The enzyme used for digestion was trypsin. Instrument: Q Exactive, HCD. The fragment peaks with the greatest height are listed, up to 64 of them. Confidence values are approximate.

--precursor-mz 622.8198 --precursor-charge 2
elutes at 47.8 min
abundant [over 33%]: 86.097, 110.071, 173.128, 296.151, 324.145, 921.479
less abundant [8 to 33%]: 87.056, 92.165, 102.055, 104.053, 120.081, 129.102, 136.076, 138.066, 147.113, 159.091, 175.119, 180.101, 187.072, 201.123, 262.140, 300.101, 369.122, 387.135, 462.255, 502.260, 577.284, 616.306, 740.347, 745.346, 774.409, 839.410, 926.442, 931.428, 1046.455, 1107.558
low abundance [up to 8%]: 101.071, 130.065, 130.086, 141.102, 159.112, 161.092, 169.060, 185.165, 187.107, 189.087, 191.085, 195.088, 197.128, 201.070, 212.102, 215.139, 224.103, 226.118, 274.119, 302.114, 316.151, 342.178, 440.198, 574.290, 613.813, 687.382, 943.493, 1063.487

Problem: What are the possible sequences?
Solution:
#1 HWFSSLQPSR (0.99)

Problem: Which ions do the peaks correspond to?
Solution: y1 +R = 175.119, y6 = 687.382, y7 +S = 774.409, y8 +F = 921.479, y9 +W = 1107.558, b2 +HW = 324.145, y3-NH3 = 342.178, b6-H2O = 740.347, a2 = 296.151, precursor-H2O(2+) = 613.813, internal QP = 226.118, imm L/I = 86.097, imm Q = 101.071, imm H = 110.071, imm F = 120.081, imm W = 159.091
Apparently also in the isolation window: SLDWENPTER, charge 2, m/z 623.78; its peaks: b2 = 201.123, b3 = 316.151, y4 = 502.260, y5 = 616.306, y6 = 745.346, y7 = 931.428, y8 = 1046.455